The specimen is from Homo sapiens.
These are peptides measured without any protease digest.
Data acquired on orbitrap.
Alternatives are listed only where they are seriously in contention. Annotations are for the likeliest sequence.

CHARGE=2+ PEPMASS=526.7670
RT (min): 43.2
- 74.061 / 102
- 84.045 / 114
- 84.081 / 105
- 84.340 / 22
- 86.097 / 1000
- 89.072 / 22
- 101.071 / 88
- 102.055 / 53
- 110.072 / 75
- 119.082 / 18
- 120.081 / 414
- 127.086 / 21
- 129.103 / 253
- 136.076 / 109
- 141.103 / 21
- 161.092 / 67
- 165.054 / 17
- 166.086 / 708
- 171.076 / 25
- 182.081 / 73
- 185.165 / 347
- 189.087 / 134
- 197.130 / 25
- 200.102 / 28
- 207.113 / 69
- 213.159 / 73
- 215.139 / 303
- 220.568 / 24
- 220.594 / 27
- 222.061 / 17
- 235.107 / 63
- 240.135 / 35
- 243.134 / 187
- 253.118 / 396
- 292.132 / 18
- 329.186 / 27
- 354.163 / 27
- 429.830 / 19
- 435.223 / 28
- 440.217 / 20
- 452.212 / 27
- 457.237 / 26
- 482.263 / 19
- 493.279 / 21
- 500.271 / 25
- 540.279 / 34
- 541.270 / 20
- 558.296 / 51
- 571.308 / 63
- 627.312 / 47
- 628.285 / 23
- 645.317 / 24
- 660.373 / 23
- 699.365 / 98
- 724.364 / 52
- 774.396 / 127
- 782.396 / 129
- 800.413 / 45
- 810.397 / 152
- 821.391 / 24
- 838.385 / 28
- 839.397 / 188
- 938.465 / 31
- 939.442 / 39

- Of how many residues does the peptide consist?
  Length: 9 residues.

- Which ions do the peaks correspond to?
  86.10  L/I immonium
166.09  y1
120.08  F immonium
253.12  y2
215.14  a2
243.13  b2
810.40  y7
189.09  internal-TS
782.40  b7-H2O
84.05  E-H2O immonium
84.08  K-NH3 immonium
74.06  T immonium
699.37  b6
101.07  Q immonium
161.09  internal-TS-CO
235.11  y2-H2O
571.31  b5
102.06  E immonium
800.41  b7
939.44  y8
200.10  internal-AQ
435.22  b8-H2O^2+
354.16  y3
457.24  internal-KEAQ
500.27  b4
171.08  internal-TS-H2O
482.26  b4-H2O

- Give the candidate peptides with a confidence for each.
  * LEKEAQTSF 99%

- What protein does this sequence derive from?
  ATP-dependent RNA helicase DDX1 (DDX1, Q92499), residues 718 to 726.

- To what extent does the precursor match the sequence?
  Error in ppm: +0.8 (calculated m/z 526.7666).